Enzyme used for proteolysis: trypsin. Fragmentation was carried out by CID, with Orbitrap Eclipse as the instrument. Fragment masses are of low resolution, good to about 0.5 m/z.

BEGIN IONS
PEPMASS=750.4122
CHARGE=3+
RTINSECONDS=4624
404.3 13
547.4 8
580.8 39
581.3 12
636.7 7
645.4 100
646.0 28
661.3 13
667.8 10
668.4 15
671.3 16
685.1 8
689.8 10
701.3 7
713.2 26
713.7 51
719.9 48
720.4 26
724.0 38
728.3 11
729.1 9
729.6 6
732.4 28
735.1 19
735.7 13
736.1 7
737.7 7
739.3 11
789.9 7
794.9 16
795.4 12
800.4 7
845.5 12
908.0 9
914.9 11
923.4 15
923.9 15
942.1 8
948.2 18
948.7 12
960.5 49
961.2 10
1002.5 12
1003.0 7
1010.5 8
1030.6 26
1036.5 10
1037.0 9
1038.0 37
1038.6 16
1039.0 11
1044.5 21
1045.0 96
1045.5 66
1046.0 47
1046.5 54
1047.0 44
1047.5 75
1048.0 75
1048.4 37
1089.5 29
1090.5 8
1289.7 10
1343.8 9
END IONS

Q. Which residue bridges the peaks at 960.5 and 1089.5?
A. Peak-to-peak difference 129.0; matches glutamate (E), residue mass 129.0.

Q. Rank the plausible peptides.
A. [TMTpro]-VQEAIDELGYRPNLTAR
P(correct): 99%

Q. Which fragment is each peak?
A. b1 at 404.3, y10 2+ at 580.8, y11 2+ at 645.4, b3 at 661.3, y6 at 671.3, b4 at 732.4, b11 2+ at 789.9, y14 2+ at 794.9, b5 at 845.5, y16 2+ at 923.9, b6 at 960.5, b15 2+ at 1002.5, b16 2+ at 1038.0, y9 at 1047.5, b7 at 1089.5, b7 isotope at 1090.5, y11 at 1289.7

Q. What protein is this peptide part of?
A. Transcriptional regulator (KY5_7373c, A0A291QL18), residues 37 to 53.

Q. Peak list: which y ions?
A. y6, y9, y10, y11, y14 and y16.

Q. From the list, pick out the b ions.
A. b1, b3, b4, b5, b6, b7, b11, b15 and b16.

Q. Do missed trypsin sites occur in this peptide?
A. There are none.